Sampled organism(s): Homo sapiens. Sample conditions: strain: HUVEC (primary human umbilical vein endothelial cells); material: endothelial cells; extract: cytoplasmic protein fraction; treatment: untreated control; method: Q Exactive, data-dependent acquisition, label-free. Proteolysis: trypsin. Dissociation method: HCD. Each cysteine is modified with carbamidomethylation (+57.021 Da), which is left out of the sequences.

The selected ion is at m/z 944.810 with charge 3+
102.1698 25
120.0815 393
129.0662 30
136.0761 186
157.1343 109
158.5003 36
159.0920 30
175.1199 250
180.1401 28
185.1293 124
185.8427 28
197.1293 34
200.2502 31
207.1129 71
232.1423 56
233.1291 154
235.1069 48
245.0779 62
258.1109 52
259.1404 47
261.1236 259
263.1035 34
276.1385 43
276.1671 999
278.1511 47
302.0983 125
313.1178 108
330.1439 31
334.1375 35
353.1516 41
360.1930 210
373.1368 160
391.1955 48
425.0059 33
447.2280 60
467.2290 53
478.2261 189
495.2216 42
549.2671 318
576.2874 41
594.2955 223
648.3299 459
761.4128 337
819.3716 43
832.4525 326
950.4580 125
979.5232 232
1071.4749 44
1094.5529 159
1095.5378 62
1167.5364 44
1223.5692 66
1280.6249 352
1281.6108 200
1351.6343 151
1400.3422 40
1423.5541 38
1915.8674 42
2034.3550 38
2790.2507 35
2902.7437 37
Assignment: FSPYVFN(+0.98)GGTILAIAGEDFAIVASDTR
Confidence: confident, 99%
Other contenders: none close
PTMs: deamidation on N7
Chemical formula: C130H194N30O41
From protein: Proteasome subunit beta type-1 (PSMB1, P20618)
Organism: Homo sapiens
Order taken from the database: F1-S2, P3-Y4, F6-T10, I11-I14
Fragment annotation: {"Imm-F": 120.0815, "internal AG": 129.0662, "Imm-Y": 136.0761, "internal LA-CO": 157.1343, "y1": 175.1199, "internal LA": 185.1293, "a2": 207.1129, "internal PY-CO": 233.1291, "b2": 235.1069, "internal ED": 245.0779, "internal AGE": 258.1109, "y2-NH3": 259.1404, "internal PY": 261.1236, "internal FN(+0.98)": 263.1035, "y2": 276.1671, "internal GED": 302.0983, "internal DFA": 334.1375, "internal PYV": 360.1930, "internal AGED": 373.1368, "y3": 391.1955, "a4": 467.2290, "y4": 478.2261, "b4": 495.2216, "y5": 549.2671, "b5-H2O": 576.2874, "b5": 594.2955, "y6": 648.3299, "y7": 761.4128, "y8": 832.4525, "y9": 979.5232, "b10": 1071.4749, "y10": 1094.5529, "b11-NH3": 1167.5364, "y11": 1223.5692, "y12": 1280.6249, "y13": 1351.6343}